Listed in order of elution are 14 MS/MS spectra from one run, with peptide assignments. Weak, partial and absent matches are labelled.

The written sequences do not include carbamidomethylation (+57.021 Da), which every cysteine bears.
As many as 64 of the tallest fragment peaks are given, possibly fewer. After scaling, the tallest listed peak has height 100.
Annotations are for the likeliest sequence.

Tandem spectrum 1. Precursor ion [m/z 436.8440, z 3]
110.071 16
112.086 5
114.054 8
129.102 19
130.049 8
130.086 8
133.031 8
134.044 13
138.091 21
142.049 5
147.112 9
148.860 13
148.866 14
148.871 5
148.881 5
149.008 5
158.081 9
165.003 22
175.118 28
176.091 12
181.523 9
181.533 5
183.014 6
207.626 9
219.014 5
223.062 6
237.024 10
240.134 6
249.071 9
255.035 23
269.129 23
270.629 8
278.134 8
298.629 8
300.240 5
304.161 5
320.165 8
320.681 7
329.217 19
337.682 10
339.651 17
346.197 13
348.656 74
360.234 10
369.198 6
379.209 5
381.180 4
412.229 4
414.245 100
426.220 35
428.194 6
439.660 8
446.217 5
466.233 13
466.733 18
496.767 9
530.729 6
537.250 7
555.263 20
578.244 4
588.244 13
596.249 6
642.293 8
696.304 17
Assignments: 134.044 -> y1 +D; 249.071 -> y2 +D; 414.245 -> b3 +KRE; 207.626 -> b3^2; 530.729 -> b9^2; 588.244 -> b10^2 +D; 112.086 -> immonium R-17
Likeliest peptide: KRETDDEGEDD (confidence 80%)

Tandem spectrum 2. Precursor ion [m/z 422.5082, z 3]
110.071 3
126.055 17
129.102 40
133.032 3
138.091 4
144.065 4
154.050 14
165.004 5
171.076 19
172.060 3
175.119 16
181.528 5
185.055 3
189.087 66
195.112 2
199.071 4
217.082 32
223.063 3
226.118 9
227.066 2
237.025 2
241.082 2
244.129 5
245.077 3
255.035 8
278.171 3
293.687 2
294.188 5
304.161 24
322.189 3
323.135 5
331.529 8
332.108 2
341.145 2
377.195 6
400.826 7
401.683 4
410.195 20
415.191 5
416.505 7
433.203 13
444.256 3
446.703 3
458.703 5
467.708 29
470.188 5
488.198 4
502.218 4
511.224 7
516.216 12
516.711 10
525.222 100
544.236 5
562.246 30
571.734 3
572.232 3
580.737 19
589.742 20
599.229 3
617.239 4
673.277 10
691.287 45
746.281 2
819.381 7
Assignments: 175.119 -> y1 +R; 304.161 -> y2 +E; 433.203 -> y3 +E; 562.246 -> y4 +E; 691.287 -> y5 +E; 819.381 -> y6 +K; 410.195 -> y6^2; 467.708 -> y7^2 +D; 525.222 -> y8^2 +D; 589.742 -> y9^2 +E; 217.082 -> b2 +SE; 332.108 -> b3 +D; 415.191 -> y3-18; 544.236 -> y4-18; 673.277 -> y5-18; 401.683 -> y6-17^2; 458.703 -> y7-18^2; 516.216 -> y8-18^2; 516.711 -> y8-17^2; 580.737 -> y9-18^2; 199.071 -> b2-18; 189.087 -> a2; 416.505 -> precursor-18^3; 227.066 -> ED-18 internal; 244.129 -> DK internal; 245.077 -> ED internal; 488.198 -> EDDK internal
Likeliest peptide: SEDDKEEEER (confidence 99%)
Molecular formula: C48H76N14O26
Matched intensity: 69%
Taxon: Homo sapiens

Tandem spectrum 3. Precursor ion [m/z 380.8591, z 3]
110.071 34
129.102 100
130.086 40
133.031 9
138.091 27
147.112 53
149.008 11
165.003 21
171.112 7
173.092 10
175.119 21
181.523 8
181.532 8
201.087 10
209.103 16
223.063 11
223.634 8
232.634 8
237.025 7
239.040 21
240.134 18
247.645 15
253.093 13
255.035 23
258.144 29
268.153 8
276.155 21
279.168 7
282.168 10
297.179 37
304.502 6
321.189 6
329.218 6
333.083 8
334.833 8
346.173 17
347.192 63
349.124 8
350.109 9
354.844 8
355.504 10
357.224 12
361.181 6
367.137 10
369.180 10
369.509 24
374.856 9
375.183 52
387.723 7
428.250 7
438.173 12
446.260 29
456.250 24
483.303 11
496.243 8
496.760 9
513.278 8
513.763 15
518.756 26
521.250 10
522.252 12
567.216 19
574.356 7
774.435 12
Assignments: 147.112 -> y1 +K; 276.155 -> y2 +E; 347.192 -> y3 +A; 446.260 -> y4 +V; 223.634 -> y4^2; 574.356 -> y5 +K; 774.435 -> y7 +AE; 387.723 -> y7^2; 456.250 -> y8^2 +H; 304.502 -> y8^3; 513.763 -> y9^2 +D; 367.137 -> b3 +NDH; 438.173 -> b4 +A; 567.216 -> b5 +E; 129.102 -> y1-18; 130.086 -> y1-17; 258.144 -> y2-18; 428.250 -> y4-18; 279.168 -> y5-17^2; 349.124 -> b3-18; 350.109 -> b3-17; 374.856 -> precursor-18^3; 375.183 -> precursor-17^3; 171.112 -> VA internal; 173.092 -> AE-28 internal; 201.087 -> AE internal; 209.103 -> HA internal; 253.093 -> DH internal; 110.071 -> immonium H
Likeliest peptide: NDHAEKVAEK (confidence 99%)
Molecular formula: C47H77N15O18
Matched intensity: 58%
Taxon: Homo sapiens

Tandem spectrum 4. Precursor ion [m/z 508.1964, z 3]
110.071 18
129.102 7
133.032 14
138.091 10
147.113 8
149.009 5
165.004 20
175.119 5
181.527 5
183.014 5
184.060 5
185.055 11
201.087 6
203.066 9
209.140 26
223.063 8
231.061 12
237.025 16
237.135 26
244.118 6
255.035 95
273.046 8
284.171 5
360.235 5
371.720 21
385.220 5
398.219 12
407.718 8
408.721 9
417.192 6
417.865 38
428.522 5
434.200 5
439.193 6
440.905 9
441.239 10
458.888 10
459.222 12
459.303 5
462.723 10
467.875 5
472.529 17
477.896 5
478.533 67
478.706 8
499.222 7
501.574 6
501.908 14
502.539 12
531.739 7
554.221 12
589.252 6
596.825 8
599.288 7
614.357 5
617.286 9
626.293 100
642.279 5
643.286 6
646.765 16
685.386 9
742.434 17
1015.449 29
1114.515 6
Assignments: 175.119 -> y1 +R; 360.235 -> y3 +GK; 459.303 -> y4 +V; 531.739 -> y9^2; 589.252 -> y10^2 +D; 646.765 -> y11^2 +D; 231.061 -> b2 +DD; 203.066 -> a2
Likeliest peptide: DDDDDDEEDVGKR (confidence 90%)
Molecular formula: C57H87N17O32
Matched intensity: 7%
Taxon: Homo sapiens

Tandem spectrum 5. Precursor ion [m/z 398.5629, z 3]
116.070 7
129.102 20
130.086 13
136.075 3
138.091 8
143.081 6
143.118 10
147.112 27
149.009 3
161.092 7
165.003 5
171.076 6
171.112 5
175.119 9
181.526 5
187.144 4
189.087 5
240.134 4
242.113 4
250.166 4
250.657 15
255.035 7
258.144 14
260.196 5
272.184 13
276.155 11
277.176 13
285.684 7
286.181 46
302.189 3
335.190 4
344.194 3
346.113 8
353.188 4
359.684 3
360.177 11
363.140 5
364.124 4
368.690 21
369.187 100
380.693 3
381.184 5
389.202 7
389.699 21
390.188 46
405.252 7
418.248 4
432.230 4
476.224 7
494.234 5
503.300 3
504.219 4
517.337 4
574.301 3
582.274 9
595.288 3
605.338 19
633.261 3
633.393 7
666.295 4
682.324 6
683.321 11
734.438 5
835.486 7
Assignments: 147.112 -> y1 +K; 260.196 -> y2 +I; 633.393 -> y6; 734.438 -> y7 +T; 835.486 -> y8 +T; 418.248 -> y8^2; 503.300 -> y10^2 +AV; 189.087 -> b2 +ST; 129.102 -> y1-18; 130.086 -> y1-17; 171.076 -> b2-18; 242.113 -> b3-18; 161.092 -> a2
Likeliest peptide: STAVTTSSAKIK (confidence 90%)
Molecular formula: C50H92N14O19
Matched intensity: 17%
Taxon: Homo sapiens

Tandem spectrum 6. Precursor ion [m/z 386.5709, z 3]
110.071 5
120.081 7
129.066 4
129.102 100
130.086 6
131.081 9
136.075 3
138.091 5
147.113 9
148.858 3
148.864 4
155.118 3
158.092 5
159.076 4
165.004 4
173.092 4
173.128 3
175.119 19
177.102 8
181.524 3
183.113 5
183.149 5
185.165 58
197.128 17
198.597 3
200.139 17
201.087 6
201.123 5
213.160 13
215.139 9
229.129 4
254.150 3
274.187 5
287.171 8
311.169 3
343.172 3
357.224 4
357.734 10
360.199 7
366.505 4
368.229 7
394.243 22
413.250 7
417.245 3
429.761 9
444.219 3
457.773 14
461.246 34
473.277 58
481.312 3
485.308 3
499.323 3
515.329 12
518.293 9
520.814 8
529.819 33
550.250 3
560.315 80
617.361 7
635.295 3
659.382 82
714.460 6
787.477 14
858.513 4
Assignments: 175.119 -> y1 +R; 360.199 -> y3 +NA; 461.246 -> y4 +T; 560.315 -> y5 +V; 659.382 -> y6 +V; 787.477 -> y7 +K; 394.243 -> y7^2; 858.513 -> y8 +A; 429.761 -> y8^2; 473.277 -> y9^2 +S; 529.819 -> y10^2 +L; 213.160 -> b2 +VL; 499.323 -> b5 +SAK; 158.092 -> y1-17; 229.129 -> y2-17; 343.172 -> y3-17; 444.219 -> y4-17; 520.814 -> y10-18^2; 481.312 -> b5-18; 185.165 -> a2; 131.081 -> SA-28 internal; 159.076 -> SA internal; 173.128 -> LS-28 internal; 183.113 -> LS-18 internal; 200.139 -> AK internal; 201.123 -> LS internal; 287.171 -> SAK internal
Likeliest peptide: VLSAKVVTNAR (confidence 99%)
Molecular formula: C50H92N16O15
Matched intensity: 62%
Taxon: Homo sapiens

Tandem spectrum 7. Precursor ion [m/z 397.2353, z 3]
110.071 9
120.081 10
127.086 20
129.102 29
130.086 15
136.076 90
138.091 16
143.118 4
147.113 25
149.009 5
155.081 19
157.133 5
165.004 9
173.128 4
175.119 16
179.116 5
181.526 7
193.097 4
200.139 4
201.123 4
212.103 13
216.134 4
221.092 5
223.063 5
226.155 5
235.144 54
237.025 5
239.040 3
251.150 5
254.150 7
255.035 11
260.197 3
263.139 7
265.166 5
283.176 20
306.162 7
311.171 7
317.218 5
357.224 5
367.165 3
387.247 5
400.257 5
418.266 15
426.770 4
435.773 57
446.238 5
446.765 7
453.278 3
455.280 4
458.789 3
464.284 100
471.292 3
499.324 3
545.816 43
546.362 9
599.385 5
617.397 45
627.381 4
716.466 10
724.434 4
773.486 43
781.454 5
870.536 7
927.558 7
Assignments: 147.113 -> y1 +K; 260.197 -> y2 +L; 317.218 -> y3 +G; 418.266 -> y4 +T; 546.362 -> y5 +K; 617.397 -> y6 +A; 716.466 -> y7 +V; 773.486 -> y8 +G; 387.247 -> y8^2; 870.536 -> y9 +P; 435.773 -> y9^2; 927.558 -> y10 +G; 464.284 -> y10^2; 545.816 -> y11^2 +Y; 263.139 -> b2 +VY; 129.102 -> y1-18; 130.086 -> y1-17; 400.257 -> y4-18; 201.123 -> y4-17^2; 599.385 -> y6-18; 426.770 -> y9-18^2; 455.280 -> y10-18^2; 235.144 -> a2; 127.086 -> GP-28 internal; 155.081 -> GP internal; 193.097 -> YG-28 internal; 200.139 -> AK internal; 212.103 -> GPG internal; 221.092 -> YG internal; 254.150 -> PGV internal; 311.171 -> GPGV internal; 453.278 -> PGVAK internal; 136.076 -> immonium Y
Likeliest peptide: VYGPGVAKTGLK (confidence 99%)
Molecular formula: C55H92N14O15
Matched intensity: 77%
Taxon: Homo sapiens

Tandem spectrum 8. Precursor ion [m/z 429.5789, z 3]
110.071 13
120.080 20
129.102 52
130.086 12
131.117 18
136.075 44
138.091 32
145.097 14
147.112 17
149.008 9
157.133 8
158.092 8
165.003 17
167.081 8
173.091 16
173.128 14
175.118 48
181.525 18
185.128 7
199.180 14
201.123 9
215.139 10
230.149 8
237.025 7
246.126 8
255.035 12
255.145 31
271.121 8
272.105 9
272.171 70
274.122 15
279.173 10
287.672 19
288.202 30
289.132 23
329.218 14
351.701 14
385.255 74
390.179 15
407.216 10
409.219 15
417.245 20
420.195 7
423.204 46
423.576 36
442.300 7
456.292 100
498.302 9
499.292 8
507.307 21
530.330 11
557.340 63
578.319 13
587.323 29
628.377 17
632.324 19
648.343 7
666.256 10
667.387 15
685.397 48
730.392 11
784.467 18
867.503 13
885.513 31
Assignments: 175.118 -> y1 +R; 272.171 -> y2 +P; 385.255 -> y3 +L; 456.292 -> y4 +A; 557.340 -> y5 +T; 279.173 -> y5^2; 628.377 -> y6 +A; 685.397 -> y7 +G; 784.467 -> y8 +V; 885.513 -> y9 +T; 507.307 -> y10^2 +K; 587.323 -> y11^2 +C; 274.122 -> b2 +LC; 730.392 -> b7; 158.092 -> y1-17; 255.145 -> y2-17; 667.387 -> y7-18; 867.503 -> y9-18; 498.302 -> y10-18^2; 578.319 -> y11-18^2; 407.216 -> b8-18^2; 246.126 -> a2; 423.576 -> precursor-18^3; 145.097 -> AT-28 internal; 157.133 -> AL-28 internal; 173.091 -> AT internal; 173.128 -> TV-28 internal; 185.128 -> AL internal; 201.123 -> TV internal; 230.149 -> KT internal; 289.132 -> CK internal; 329.218 -> KTV internal; 390.179 -> CKT internal
Likeliest peptide: LCKTVGATALPR (confidence 99%)
Molecular formula: C55H99N17O16S
Matched intensity: 61%
Taxon: Homo sapiens

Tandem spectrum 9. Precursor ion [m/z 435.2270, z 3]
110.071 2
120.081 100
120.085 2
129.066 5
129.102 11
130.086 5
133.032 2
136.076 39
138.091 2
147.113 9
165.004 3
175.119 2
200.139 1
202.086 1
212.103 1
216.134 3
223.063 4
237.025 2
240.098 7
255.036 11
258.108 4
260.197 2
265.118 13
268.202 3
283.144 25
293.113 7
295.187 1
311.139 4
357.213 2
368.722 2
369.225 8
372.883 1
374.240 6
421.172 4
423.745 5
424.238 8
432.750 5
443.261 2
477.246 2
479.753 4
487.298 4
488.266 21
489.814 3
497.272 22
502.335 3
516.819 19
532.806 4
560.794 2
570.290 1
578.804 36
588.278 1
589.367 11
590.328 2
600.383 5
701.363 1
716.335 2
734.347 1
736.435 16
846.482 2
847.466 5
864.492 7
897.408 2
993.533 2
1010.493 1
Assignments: 147.113 -> y1 +K; 260.197 -> y2 +I; 374.240 -> y3 +N; 502.335 -> y4 +K; 589.367 -> y5 +S; 295.187 -> y5^2; 736.435 -> y6 +F; 368.722 -> y6^2; 864.492 -> y7 +Q; 432.750 -> y7^2; 993.533 -> y8 +E; 497.272 -> y8^2; 578.804 -> y9^2 +Y; 311.139 -> b2 +FY; 129.102 -> y1-18; 130.086 -> y1-17; 357.213 -> y3-17; 846.482 -> y7-18; 847.466 -> y7-17; 423.745 -> y7-18^2; 424.238 -> y7-17^2; 488.266 -> y8-18^2; 283.144 -> a2; 216.134 -> SK internal; 240.098 -> EQ-18 internal; 258.108 -> EQ internal; 265.118 -> YE-28 internal; 293.113 -> YE internal; 421.172 -> YEQ internal; 443.261 -> SKNI internal; 477.246 -> FSKN internal; 120.081 -> immonium F; 136.076 -> immonium Y
Likeliest peptide: FYEQFSKNIK (confidence 99%)
Molecular formula: C62H90N14O17
Matched intensity: 79%
Taxon: Homo sapiens

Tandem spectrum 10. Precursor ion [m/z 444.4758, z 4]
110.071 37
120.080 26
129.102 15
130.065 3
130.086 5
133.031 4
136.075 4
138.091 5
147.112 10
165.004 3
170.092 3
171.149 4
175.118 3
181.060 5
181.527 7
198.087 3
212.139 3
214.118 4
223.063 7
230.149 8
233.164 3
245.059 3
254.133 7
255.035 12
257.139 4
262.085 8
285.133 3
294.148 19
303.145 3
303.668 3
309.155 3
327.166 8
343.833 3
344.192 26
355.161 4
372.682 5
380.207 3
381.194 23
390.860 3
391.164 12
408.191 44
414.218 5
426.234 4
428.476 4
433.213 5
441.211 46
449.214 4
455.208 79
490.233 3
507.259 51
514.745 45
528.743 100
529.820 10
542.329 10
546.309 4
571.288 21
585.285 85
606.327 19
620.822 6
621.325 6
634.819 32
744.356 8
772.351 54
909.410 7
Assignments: 147.112 -> y1 +K; 294.148 -> y2 +M[Oxidation]; 408.191 -> y3 +N; 507.259 -> y4 +V; 254.133 -> y4^2; 606.327 -> y5 +V; 303.668 -> y5^2; 449.214 -> b3 +YRE; 772.351 -> b5 +WH; 909.410 -> b6 +H; 455.208 -> b6^2; 528.743 -> b7^2 +F; 585.285 -> b8^2 +L; 634.819 -> b9^2 +V; 129.102 -> y1-18; 130.086 -> y1-17; 230.149 -> y2-64; 344.192 -> y3-64; 391.164 -> y3-17; 490.233 -> y4-17; 542.329 -> y5-64; 303.145 -> b2-17; 744.356 -> a5; 428.476 -> precursor-64^4; 214.118 -> VN internal; 257.139 -> HF-28 internal; 262.085 -> NM[Oxidation] internal; 285.133 -> HF internal; 110.071 -> immonium H; 120.080 -> immonium F; 136.075 -> immonium Y
Likeliest peptide: YREWHHFLVVNM[Oxidation]K (confidence 99%)
Molecular formula: C83H119N23O19S
Matched intensity: 72%
Taxon: Homo sapiens

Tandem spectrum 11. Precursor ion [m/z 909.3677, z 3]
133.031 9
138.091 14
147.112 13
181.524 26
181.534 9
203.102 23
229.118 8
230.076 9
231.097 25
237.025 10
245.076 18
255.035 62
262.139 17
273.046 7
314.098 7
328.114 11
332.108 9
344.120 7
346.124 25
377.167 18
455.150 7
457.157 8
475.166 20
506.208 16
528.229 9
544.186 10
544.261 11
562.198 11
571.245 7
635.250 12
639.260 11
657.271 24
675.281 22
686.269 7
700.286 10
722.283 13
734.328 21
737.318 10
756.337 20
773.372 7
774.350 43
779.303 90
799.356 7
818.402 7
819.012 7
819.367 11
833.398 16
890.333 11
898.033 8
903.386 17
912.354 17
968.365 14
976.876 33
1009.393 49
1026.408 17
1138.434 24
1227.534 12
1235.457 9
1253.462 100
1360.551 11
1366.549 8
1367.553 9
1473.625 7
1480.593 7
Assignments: 147.112 -> y1 +K; 262.139 -> y2 +D; 377.167 -> y3 +D; 506.208 -> y4 +E; 635.250 -> y5 +E; 722.283 -> y6 +S; 779.303 -> y7 +G; 1009.393 -> y9 +TE; 1138.434 -> y10 +E; 1253.462 -> y11 +D; 1366.549 -> y12 +I; 1480.593 -> y13 +N; 912.354 -> y16^2 +NND; 976.876 -> y17^2 +E; 1026.408 -> y18^2 +V; 231.097 -> b2 +TE; 346.124 -> b3 +D; 475.166 -> b4 +E; 562.198 -> b5 +S; 675.281 -> b6 +L; 774.350 -> b7 +V; 903.386 -> b8 +E; 1360.551 -> b12; 1473.625 -> b13 +I; 890.333 -> y8-18; 1235.457 -> y11-18; 968.365 -> y17-17^2; 328.114 -> b3-18; 457.157 -> b4-18; 544.186 -> b5-18; 657.271 -> b6-18; 756.337 -> b7-18; 203.102 -> a2; 229.118 -> VE internal; 230.076 -> ND internal; 245.076 -> ED internal; 314.098 -> DES-18 internal; 332.108 -> DES internal; 344.120 -> NND internal; 1367.553 -> y12 isotope
Likeliest peptide: TEDESLVENNDNIDETEGSEEDDK (confidence 99%)
Molecular formula: C106H164N28O56
Matched intensity: 73%
Taxon: Homo sapiens

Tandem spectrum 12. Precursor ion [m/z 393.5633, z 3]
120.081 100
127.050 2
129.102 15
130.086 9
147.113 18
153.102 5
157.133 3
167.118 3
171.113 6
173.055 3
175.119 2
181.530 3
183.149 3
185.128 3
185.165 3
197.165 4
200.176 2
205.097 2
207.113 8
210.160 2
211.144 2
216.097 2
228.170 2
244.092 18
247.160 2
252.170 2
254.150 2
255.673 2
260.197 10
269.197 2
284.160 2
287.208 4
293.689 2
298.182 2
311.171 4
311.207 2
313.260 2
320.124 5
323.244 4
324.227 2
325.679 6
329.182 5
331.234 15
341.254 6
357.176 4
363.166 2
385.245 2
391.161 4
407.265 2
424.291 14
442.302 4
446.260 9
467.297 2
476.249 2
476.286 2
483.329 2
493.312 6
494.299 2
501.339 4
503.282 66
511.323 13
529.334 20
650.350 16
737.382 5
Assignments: 147.113 -> y1 +K; 260.197 -> y2 +I; 331.234 -> y3 +A; 446.260 -> y4 +D; 503.282 -> y5 +G; 650.350 -> y6 +F; 325.679 -> y6^2; 737.382 -> y7 +S; 228.170 -> b2 +KV; 341.254 -> b3 +L; 442.302 -> b4 +T; 529.334 -> b5 +S; 129.102 -> y1-18; 130.086 -> y1-17; 210.160 -> b2-18; 211.144 -> b2-17; 323.244 -> b3-18; 324.227 -> b3-17; 424.291 -> b4-18; 511.323 -> b5-18; 200.176 -> a2; 313.260 -> a3; 501.339 -> a5; 157.133 -> AI-28 internal; 173.055 -> GD internal; 185.128 -> AI internal; 205.097 -> FG internal; 244.092 -> GDA internal; 320.124 -> FGD internal; 357.176 -> GDAI internal; 391.161 -> FGDA internal; 120.081 -> immonium F
Likeliest peptide: KVLTSFGDAIK (confidence 99%)
Molecular formula: C54H91N13O16
Matched intensity: 81%
Taxon: Homo sapiens

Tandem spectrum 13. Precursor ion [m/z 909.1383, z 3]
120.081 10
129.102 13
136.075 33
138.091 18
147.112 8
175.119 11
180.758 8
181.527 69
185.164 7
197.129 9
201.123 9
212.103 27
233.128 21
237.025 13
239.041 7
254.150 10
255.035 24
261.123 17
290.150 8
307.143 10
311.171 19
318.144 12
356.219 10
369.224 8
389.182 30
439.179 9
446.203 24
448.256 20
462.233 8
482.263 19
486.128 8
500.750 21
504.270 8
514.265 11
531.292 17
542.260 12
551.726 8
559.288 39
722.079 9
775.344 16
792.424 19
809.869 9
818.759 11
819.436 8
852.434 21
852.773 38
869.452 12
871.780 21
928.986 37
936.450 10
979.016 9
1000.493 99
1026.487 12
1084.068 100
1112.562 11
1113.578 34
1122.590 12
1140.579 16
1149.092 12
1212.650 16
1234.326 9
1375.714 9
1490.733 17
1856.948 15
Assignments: 147.112 -> y1 +K; 307.143 -> y2 +C; 775.344 -> y6; 1000.493 -> y8 +PK; 500.750 -> y8^2; 1113.578 -> y9 +I; 1212.650 -> y10 +V; 1375.714 -> y11 +Y; 1490.733 -> y12 +D; 1856.948 -> y16; 928.986 -> y16^2; 1084.068 -> y19^2 +PNV; 852.434 -> y22^3 +PYQ; 559.288 -> b5; 869.452 -> b8 +PNV; 1122.590 -> b11 +PVG; 129.102 -> y1-18; 542.260 -> b5-17; 531.292 -> a5; 197.129 -> VP internal; 212.103 -> PN internal; 233.128 -> PY-28 internal; 254.150 -> PVG internal; 261.123 -> PY internal; 311.171 -> PNV internal; 318.144 -> GPY internal; 389.182 -> PYQ internal; 446.203 -> GPYQ internal; 482.263 -> PVGID internal; 120.081 -> immonium F; 136.075 -> immonium Y; 852.773 -> y22^3 isotope
Likeliest peptide: IGPYQPNVPVGIDYVIPKTGFYCK (confidence 90%)
Molecular formula: C129H193N29O34S
Matched intensity: 65%
Taxon: Homo sapiens

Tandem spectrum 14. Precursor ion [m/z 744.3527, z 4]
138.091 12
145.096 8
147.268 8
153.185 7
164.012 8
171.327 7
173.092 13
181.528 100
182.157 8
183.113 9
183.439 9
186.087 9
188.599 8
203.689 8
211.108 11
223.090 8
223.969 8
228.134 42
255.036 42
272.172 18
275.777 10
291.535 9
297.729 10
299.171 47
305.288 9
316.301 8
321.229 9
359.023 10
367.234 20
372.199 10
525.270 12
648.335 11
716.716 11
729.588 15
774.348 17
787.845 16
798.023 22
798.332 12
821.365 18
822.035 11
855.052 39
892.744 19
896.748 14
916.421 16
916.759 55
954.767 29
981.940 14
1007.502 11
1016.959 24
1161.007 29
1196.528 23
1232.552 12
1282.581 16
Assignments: no assignments
Likeliest peptide: no reliable match

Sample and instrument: The sample originates from Homo sapiens. K562 cells crosslinked with 2 mM DSBSO, FASP LysC/trypsin digestion, DBCO magnetic bead affinity enrichment, SEC fractionation; Aurora 25 cm C18 nanoLC, Orbitrap Eclipse with FAIMS, positive-mode DDA Top10 with stepped HCD. Sample conditions: strain: K562; material: whole cells; treatment: in vivo crosslinking with DSBSO; dose: 2 mM DSBSO; extract: DBCO bead affinity enrichment of crosslinked peptides, size exclusion fractionation; fraction: SEC fraction 10. Enzyme used for proteolysis: trypsin. Spectra from Orbitrap Eclipse, fragmentation method HCD.